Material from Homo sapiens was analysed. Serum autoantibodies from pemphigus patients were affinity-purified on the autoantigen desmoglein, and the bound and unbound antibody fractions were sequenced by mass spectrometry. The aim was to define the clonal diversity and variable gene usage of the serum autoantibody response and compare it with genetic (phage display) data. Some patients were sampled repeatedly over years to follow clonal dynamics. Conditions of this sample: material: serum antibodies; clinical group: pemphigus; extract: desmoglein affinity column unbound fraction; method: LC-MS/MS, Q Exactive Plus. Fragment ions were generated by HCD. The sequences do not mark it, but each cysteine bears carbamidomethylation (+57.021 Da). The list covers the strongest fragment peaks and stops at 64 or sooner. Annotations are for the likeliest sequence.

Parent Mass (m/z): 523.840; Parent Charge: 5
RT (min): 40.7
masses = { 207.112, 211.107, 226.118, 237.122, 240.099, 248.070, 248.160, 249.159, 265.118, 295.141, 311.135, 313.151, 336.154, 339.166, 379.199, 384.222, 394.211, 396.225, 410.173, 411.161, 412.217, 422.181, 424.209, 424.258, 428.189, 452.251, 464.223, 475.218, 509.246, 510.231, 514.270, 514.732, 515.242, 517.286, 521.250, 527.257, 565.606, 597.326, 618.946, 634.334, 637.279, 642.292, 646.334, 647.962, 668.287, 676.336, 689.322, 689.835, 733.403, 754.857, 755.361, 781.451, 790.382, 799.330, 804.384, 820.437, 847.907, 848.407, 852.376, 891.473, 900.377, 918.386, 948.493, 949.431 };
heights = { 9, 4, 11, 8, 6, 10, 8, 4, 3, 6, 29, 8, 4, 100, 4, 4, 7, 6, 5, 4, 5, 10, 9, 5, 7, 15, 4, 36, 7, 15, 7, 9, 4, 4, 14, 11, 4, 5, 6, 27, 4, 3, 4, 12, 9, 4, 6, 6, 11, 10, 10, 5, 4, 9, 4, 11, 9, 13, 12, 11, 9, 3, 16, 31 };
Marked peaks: 510.231 = b5-NH3; 848.407 = y14++ M+1; 647.962 = y16+++; 226.118 = y5+++; 527.257 = b5; 755.361 = y12++ M+1; 754.857 = y12++; 847.907 = y14++; 509.246 = b5-H2O; 428.189 = b4; 618.946 = y15+++; 240.099 = b2-NH3; 410.173 = b4-H2O; 464.223 = y7++; 565.606 = y14+++; 790.382 = y6; 676.336 = y5; 804.384 = y13++; 411.161 = b4-NH3
Proposed sequence: QQGNVFSCSVMHEALHNHYTQK, 0.90
Formula: C111H167N35O35S2 | Theoretical neutral mass: 2614.1805 Da | Intensity explained: 22% | Bond coverage: 10 of 21 | Residues the ladder does not order: Q1-N4, M11-L15, H18-K22